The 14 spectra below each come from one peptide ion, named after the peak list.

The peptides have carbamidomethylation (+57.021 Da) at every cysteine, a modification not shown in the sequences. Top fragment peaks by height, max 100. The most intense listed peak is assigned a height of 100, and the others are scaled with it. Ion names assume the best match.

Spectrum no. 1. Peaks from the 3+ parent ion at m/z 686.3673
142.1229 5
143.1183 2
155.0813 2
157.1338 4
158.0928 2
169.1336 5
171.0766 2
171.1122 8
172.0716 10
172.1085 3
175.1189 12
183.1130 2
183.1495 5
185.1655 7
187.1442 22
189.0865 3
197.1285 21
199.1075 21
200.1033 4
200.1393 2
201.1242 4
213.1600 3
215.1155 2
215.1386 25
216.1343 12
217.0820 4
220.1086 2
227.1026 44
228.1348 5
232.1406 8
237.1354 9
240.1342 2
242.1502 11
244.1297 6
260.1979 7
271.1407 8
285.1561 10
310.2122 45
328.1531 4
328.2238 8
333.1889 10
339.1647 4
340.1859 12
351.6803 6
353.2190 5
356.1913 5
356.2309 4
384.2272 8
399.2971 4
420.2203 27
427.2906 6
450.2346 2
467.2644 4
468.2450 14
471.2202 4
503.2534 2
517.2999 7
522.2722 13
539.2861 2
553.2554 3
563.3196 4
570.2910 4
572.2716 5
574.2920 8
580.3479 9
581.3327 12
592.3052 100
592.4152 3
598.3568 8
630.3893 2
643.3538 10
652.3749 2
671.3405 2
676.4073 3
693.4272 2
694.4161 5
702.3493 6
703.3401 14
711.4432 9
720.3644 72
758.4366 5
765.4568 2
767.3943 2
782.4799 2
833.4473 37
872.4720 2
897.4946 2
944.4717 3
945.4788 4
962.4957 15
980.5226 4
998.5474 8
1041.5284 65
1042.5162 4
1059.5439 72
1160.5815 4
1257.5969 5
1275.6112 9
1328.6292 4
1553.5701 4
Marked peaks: y6 (592.31); y7 (720.36); y10 (1059.54); y10-H2O (1041.53); b3-H2O (310.21); PE internal (227.10); y8 (833.45); y4 (420.22); b2 (215.14); a2 (187.14); b2-H2O (197.13); TP internal (199.11); y9 (962.50); y7-NH3 (703.34); PELQ internal (468.25); y1 (175.12); PEL internal (340.19); b6-NH3 (581.33); LQ internal (242.15); GNL internal (285.16); y3 (333.19); GN internal (172.07); b6-H2O (580.35); y12 (1275.61); b7 (711.44); b3 (328.22); IVGN internal (384.23); b10 (998.55); b6 (598.36); y6-H2O (574.29); VGN internal (271.14); y2 (232.14); TP-CO internal (171.11); IV-CO internal (185.17); y7-H2O++ (351.68); y7-H2O (702.35); b4 (427.29); b7-NH3 (694.42); NL internal (228.13); y12-H2O (1257.60); GNLA internal (356.19); DT internal (217.08); y10-NH3 (1042.52); TPE internal (328.15); QA internal (200.10); a4 (399.30); y11 (1160.58); y13-H2O (1328.63); TS internal (189.09); QA-CO internal (172.11); IV internal (213.16); y9-H2O (944.47); TS-H2O internal (171.08); b9 (897.49); y2-NH3 (215.12); y1-NH3 (158.09); PELQA internal (539.29); b8-NH3 (765.46); NL-CO internal (200.14); b7-H2O (693.43); b8 (782.48); y5-H2O (503.25)
Peptide candidates: {"ITIVGNLADTPELQATSTGR": "99%"}

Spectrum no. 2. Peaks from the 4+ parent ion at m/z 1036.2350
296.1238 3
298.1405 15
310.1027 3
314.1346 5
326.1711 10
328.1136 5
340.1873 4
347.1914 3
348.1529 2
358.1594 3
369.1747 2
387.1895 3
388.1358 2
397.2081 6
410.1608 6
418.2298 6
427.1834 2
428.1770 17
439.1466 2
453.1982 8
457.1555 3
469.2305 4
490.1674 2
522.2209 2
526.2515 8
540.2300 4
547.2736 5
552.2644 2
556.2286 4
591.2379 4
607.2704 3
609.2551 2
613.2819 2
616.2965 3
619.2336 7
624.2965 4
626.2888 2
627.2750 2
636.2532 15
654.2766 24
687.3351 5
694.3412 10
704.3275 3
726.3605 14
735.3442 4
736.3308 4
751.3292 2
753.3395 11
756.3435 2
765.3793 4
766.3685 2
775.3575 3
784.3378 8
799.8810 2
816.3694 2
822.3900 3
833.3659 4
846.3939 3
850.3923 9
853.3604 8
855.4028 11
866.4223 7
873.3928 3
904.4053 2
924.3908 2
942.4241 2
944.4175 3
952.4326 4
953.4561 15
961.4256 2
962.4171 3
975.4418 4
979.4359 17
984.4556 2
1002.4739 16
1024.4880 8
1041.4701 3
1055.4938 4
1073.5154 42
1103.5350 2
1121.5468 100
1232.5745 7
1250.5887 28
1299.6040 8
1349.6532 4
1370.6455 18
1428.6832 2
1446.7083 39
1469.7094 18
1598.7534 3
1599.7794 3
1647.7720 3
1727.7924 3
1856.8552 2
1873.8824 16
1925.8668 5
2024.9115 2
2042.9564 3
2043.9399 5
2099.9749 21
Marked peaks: y11 (1121.55); b9 (1073.52); y14 (1446.71); y12 (1250.59); PEPESN internal (654.28); y20 (2099.97); b13 (1469.71); b12 (1370.65); PESN internal (428.18); b8 (1002.47); y18 (1873.88); b5-H2O++ (298.14); y9 (953.46); b6 (726.36); b7 (855.40); y6 (694.34); VPE internal (326.17); b11 (1299.60); PEAVE internal (526.25); y10 (1024.49); PEPE internal (453.20); y12-H2O (1232.57); y8 (866.42); PEAV internal (397.21); y4 (418.23); y5 (547.27); PES internal (314.13); b17-H2O (1925.87); PEIEFA internal (687.34); y7 (765.38); EPEI internal (469.23); PESNPV internal (624.30); y13 (1349.65); PEPES internal (540.23); PEI internal (340.19); b9-H2O (1055.49); y3 (347.19); b14 (1598.75); b3 (387.19); b15 (1727.79); y20-H2O++ (1041.47); b18 (2042.96); PES-H2O internal (296.12); PEIEF internal (616.30); VEE internal (358.16); y16 (1647.77); EFA internal (348.15); b5 (613.28); y11-H2O++ (552.26); EEE internal (388.14); b3-H2O (369.17); b16 (1856.86); y11-H2O (1103.54); b18-H2O (2024.91); b8-H2O (984.46); b14++ (799.88); y14-H2O (1428.68)
Peptide candidates: {"KEEPEIEFAPEAVEEESVPEPESNPVEPASTAFEAAEK": "99%"}

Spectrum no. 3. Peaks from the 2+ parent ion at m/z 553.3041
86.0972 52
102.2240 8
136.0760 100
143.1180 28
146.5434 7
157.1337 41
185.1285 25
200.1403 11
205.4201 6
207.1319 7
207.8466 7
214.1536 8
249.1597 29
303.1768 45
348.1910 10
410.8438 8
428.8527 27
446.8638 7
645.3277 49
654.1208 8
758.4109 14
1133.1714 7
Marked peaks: imm Y (136.08); imm L/I (86.10); y6 (645.33); y2 (303.18); a2 (157.13); b2 (185.13); y7 (758.41); b3 (348.19)
Peptide candidates: {"ALYIGGLDQR": "90%"}

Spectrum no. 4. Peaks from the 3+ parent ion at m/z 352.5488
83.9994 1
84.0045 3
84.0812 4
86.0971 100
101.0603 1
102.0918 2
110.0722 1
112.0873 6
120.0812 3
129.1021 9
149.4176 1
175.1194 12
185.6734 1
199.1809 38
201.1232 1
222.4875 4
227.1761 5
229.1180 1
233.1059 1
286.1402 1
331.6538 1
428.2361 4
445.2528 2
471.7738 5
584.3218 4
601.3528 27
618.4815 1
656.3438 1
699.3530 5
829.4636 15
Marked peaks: imm L/I (86.10); a2 (199.18); y5 (601.35); y7 (829.46); y1 (175.12); imm R-NH3 (112.09); y6-NH3 (699.35); b2 (227.18); y8++ (471.77); y3-NH3 (428.24); y5-NH3 (584.32); LD-CO internal (201.12); LD internal (229.12); LDG internal (286.14)
Peptide candidates: {"LILDGVNRR": "99%"}

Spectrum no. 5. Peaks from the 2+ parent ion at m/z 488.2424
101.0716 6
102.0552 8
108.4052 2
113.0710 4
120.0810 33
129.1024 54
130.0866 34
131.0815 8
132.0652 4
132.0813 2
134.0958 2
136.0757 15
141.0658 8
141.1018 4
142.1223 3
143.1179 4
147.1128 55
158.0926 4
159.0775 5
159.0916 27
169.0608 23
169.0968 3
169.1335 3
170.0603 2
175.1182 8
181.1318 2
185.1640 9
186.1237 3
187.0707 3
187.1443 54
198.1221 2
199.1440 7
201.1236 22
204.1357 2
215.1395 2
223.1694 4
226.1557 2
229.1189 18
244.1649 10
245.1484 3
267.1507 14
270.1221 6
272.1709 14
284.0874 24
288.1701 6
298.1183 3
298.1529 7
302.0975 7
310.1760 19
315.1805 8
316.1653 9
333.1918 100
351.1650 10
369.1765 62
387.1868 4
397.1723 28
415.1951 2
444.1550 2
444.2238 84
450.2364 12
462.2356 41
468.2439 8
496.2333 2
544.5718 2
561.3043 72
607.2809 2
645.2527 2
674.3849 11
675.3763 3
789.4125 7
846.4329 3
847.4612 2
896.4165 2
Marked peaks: y2 (333.19); y3-H2O (444.22); y4 (561.30); y1 (147.11); y1-H2O (129.10); y3 (462.24); y1-NH3 (130.09); b4-H2O (397.17); imm W (159.09); b3-H2O (284.09); b2-H2O (169.06); DL-CO internal (201.12); DL internal (229.12); y5 (674.38); y2-NH3 (316.17); a1 (102.06); y2-H2O (315.18); b3 (302.10); y6 (789.41); a2 (159.08); b2 (187.07); y7 (846.43); VEW internal (415.20)
Peptide candidates: {"EGDLVEWK": "99%"}

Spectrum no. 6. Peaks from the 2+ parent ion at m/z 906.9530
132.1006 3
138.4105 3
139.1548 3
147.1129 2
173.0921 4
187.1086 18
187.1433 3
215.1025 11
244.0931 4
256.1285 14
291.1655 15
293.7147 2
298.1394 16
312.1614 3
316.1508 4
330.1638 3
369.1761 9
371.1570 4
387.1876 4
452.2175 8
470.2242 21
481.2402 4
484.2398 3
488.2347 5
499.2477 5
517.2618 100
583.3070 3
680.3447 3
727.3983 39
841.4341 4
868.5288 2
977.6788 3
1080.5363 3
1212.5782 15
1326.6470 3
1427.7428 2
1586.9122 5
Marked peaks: y5 (517.26); y7 (727.40); b5-H2O (470.22); a2 (187.11); b3-H2O (298.14); y3 (291.17); y11 (1212.58); b2 (215.10); b4-H2O (369.18); y5-H2O (499.25); b5 (488.23); y8 (841.43); b3 (316.15); PEGS internal (371.16); b4 (387.19); TA internal (173.09); DQ internal (244.09); b6-H2O (583.31); y10-NH3 (1080.54); TID internal (330.16); y1 (147.11)
Peptide candidates: {"DVTATIDQQNPLPEGSK": "99%"}

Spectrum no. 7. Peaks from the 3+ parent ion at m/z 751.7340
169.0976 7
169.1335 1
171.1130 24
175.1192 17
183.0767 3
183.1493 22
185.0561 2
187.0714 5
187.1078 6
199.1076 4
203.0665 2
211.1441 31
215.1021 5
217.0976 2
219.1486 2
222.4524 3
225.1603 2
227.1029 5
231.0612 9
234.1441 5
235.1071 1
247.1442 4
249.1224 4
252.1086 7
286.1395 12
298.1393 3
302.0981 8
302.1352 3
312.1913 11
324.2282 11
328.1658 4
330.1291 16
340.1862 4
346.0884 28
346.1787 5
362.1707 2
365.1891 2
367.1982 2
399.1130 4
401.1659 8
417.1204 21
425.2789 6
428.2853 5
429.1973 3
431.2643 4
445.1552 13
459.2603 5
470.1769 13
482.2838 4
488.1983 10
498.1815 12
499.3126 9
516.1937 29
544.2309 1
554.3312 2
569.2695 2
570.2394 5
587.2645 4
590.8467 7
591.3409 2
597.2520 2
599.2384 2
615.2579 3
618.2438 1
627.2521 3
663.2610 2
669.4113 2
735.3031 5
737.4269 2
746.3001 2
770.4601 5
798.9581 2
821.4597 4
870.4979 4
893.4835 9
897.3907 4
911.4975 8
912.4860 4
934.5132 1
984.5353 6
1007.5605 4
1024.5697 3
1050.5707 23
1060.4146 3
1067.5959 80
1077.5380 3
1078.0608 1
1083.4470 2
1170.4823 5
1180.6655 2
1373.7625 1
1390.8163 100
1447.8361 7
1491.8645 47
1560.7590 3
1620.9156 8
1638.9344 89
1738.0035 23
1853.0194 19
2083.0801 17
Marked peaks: y13 (1390.82); y15 (1638.93); y10 (1067.60); y14 (1491.86); PI internal (211.14); b5 (516.19); DDD internal (346.09); b2 (171.11); y10-NH3 (1050.57); y16 (1738.00); PI-CO internal (183.15); y17 (1853.02); y1 (175.12); y19 (2083.08); DDV internal (330.13); DDDV internal (445.16); b5-H2O (498.18); b3 (286.14); TPI internal (312.19); PII internal (324.23); a5 (488.20); DD internal (231.06); y4 (499.31); y15-H2O (1620.92); ADD internal (302.10); b4 (401.17); PA internal (169.10); y11++ (590.85); y18++ (984.54); TPII internal (425.28); DV-CO internal (187.11); AD internal (187.07); FTP internal (346.18); FTPI internal (459.26); y7 (770.46); DV internal (215.10); FT internal (249.12); y4-NH3 (482.28); VF internal (247.14); a6 (587.26); TP internal (199.11); FTP-H2O internal (328.17); b6 (615.26); PAE internal (298.14); AET internal (302.14); b6-H2O (597.25); DD-CO internal (203.07); DVF internal (362.17); VF-CO internal (219.15); y14-H2O++ (737.43); y6 (669.41)
Peptide candidates: {"VADDDVFTPIIPAETAVPARR": "99%"}

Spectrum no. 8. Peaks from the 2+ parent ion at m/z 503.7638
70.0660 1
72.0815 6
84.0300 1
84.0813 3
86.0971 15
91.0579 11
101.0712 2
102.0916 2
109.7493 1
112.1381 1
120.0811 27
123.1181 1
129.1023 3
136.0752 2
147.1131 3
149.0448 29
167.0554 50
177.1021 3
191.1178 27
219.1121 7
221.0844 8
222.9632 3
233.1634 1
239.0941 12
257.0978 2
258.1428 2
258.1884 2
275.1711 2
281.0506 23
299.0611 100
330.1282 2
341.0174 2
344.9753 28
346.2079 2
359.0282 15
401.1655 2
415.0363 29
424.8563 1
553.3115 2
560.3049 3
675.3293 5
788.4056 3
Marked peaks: imm F (120.08); a2 (191.12); imm L/I (86.10); b2 (219.11); imm V (72.08); y6 (675.33); y7 (788.41); imm K-NH3 (84.08); y5 (560.30); y1 (147.11); y1-H2O (129.10); y3 (346.21); y2-NH3 (258.14); y2 (275.17); DDVA internal (401.17); DDV internal (330.13); imm Q (101.07)
Peptide candidates: {"AFLDDVAQK": "99%"}

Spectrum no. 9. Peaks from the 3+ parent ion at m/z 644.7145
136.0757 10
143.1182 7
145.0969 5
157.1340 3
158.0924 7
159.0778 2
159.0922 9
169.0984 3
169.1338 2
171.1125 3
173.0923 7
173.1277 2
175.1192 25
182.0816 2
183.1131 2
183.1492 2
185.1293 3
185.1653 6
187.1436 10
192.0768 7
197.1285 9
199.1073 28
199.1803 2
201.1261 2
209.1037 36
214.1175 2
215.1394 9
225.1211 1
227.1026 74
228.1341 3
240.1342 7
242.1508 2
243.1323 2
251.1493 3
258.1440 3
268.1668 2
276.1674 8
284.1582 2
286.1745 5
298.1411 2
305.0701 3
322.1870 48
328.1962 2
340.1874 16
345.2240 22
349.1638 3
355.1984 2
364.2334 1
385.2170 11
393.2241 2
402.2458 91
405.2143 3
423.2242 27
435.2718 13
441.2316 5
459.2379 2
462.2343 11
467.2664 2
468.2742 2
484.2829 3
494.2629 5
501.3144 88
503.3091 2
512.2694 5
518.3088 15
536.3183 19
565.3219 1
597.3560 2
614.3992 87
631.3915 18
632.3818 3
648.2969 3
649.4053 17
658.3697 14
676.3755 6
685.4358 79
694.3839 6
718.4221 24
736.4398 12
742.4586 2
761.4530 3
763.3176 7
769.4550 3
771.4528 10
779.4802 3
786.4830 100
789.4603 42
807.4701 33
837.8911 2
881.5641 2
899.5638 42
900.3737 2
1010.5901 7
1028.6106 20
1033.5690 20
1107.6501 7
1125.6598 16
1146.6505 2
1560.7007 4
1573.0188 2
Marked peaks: y8 (786.48); y4 (402.25); y5 (501.31); y6 (614.40); y7 (685.44); PE internal (227.10); b3 (322.19); y9 (899.56); b8-H2O (789.46); b2 (209.10); b8 (807.47); PE-CO internal (199.11); y1 (175.12); b7-H2O (718.42); y3 (345.22); b10 (1033.57); y10 (1028.61); b5 (536.32); b6-H2O (631.39); b6 (649.41); y11 (1125.66); PEL internal (340.19); b5-H2O (518.31); b4 (435.27); b7 (736.44); y4-NH3 (385.22); LT-CO internal (187.14); LT-H2O internal (197.13); LT internal (215.14); GL-CO internal (143.12); y11-H2O (1107.65); y10-H2O (1010.59); TA internal (173.09); y1-NH3 (158.09); PELTA internal (512.27); TA-CO internal (145.10); PELT internal (441.23); LTA internal (286.17); AL internal (185.13); y5-NH3 (484.28); GGL internal (228.13); AL-CO internal (157.13); HL internal (251.15); a8 (779.48); y8-NH3 (769.46); AP internal (169.10); GL internal (171.11); APE internal (298.14); b11 (1146.65); LTA-H2O internal (268.17); SA internal (159.08); EL internal (243.13); y3-NH3 (328.20); VGG internal (214.12); y9-H2O (881.56); EL-H2O internal (225.12); HLL internal (364.23)
Peptide candidates: {"AHLLTLSAPELTALVGGLR": "99%"}

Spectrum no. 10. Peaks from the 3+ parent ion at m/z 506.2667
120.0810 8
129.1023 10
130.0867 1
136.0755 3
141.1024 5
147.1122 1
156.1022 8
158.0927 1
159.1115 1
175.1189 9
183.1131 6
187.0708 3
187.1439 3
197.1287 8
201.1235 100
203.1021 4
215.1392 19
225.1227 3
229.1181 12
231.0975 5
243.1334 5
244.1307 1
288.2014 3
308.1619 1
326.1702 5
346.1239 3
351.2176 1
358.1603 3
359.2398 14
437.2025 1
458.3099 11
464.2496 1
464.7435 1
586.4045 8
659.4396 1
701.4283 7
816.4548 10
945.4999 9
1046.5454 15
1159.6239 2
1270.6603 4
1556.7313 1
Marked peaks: a2 (201.12); LT internal (215.14); y9 (1046.55); y3 (359.24); b2 (229.12); y4 (458.31); y7 (816.45); y1 (175.12); y8 (945.50); y5 (586.40); LT-H2O internal (197.13); y6 (701.43); TE internal (231.10); IE internal (243.13); TE-CO internal (203.10); y11-H2O (1270.66); b3 (358.16); y2 (288.20); LT-CO internal (187.14); IE-H2O internal (225.12); TED internal (346.12); y10 (1159.62); DK internal (244.13); y1-NH3 (158.09); y8-H2O++ (464.25); y6++ (351.22); y8-NH3++ (464.74)
Peptide candidates: {"DIELTEDDKVALR": "99%"}

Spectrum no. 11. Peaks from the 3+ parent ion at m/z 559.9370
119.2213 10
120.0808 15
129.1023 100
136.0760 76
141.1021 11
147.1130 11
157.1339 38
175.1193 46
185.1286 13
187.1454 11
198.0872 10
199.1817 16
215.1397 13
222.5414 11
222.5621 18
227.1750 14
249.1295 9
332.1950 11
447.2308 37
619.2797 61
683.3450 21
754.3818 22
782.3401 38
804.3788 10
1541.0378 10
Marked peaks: imm Y (136.08); y7 (619.28); y1 (175.12); y8 (782.34); y5 (447.23); b8 (754.38); b7 (683.35)
Peptide candidates: {"TRDAPAAAAAYGDSAGGR": "90%"}

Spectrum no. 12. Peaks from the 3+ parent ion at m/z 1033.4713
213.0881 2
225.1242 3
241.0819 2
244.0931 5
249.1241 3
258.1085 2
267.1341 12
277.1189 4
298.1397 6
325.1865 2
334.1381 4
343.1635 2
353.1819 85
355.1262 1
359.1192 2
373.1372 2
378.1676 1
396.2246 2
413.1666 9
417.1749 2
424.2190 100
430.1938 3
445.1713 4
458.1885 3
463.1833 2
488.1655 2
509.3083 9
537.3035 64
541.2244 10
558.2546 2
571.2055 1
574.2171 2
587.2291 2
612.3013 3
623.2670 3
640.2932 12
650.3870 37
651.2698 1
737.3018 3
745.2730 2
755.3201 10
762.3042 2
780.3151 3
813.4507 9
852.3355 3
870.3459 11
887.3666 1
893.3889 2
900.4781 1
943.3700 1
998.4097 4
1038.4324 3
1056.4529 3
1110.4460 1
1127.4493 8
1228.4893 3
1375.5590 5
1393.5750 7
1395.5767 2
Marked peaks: b4 (424.22); b3 (353.18); b5 (537.30); b6 (650.39); y2 (267.13); PAEDQV internal (640.29); PAEDQ internal (541.22); PAED internal (413.17); b7 (813.45); a5 (509.31); y12 (1393.58); PAE internal (298.14); y12-H2O (1375.56); DQ internal (244.09); EGF internal (334.14); FE internal (277.12); y2-H2O (249.12); b2 (225.12); DQVD internal (458.19); DDQE internal (488.17); EDQ internal (373.14); QE internal (258.11); EEGF internal (463.18); DDQ internal (359.12); a4 (396.22); DQV internal (343.16); a3 (325.19); b8 (900.48); EDQ-H2O internal (355.13); y3-H2O (378.17)
Peptide candidates: {"[Gln->pyro-Glu]-QIQAILYSTEEGFEIPAEDQVDDQETF": "90%"}

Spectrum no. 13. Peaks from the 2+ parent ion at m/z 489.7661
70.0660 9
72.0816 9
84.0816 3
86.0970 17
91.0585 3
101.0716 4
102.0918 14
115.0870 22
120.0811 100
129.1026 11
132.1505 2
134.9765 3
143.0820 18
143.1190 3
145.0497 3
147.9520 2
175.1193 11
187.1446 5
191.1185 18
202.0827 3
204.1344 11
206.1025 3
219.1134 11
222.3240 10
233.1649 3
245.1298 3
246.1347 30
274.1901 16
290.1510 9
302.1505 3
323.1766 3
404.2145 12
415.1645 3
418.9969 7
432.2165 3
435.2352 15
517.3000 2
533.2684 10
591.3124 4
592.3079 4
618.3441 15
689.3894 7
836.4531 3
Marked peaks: imm F (120.08); a2 (115.09); b2 (143.08); AF-CO internal (191.12); imm L/I (86.10); y6 (618.34); y4 (404.21); AF internal (219.11); y2 (204.13); y1-H2O (129.10); b3 (290.15); y7 (689.39); imm K-NH3 (84.08); y8 (836.45); y5 (517.30)
Peptide candidates: {"AAFATLAEGK": "99%"}

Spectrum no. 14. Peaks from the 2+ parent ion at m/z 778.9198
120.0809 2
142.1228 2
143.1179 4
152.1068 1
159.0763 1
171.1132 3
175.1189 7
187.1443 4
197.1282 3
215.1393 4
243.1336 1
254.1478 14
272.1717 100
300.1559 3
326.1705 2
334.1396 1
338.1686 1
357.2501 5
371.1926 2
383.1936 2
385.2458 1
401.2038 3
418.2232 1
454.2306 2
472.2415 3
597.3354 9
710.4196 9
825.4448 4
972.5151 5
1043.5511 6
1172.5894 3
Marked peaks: y2 (272.17); b3-H2O (254.15); y5 (597.34); y6 (710.42); y1 (175.12); y9 (1043.55); a4 (357.25); y8 (972.52); b2 (215.14); y7 (825.44); GL-CO internal (143.12); a2 (187.14); b2-H2O (197.13); GL internal (171.11); y10 (1172.59); GLE internal (300.16); TGLE internal (401.20); imm F (120.08); GLEA internal (371.19); DLP internal (326.17); LE internal (243.13); b4 (385.25); TG internal (159.08); AFD internal (334.14)
Peptide candidates: {"LTGLEAFDLPLDPR": "99%"}

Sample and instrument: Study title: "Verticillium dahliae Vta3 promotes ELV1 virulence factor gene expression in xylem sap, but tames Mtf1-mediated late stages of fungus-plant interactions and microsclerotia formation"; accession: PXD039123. The sample was sourced from Verticillium dahliae JR2. Mycelium grown 5 days in potato dextrose medium; protein extraction, GFP-Trap agarose pull-down, chloroform-methanol extraction, trypsin digest with RapiGest, StageTip cleanup; nanoLC-MS/MS on Q Exactive HF (HCD), MaxQuant/Perseus label-free analysis. Proteins were subjected to digestion with trypsin. Spectra from Q Exactive HF. Fragments with a clear isotope pattern were recalculated as singly charged ions.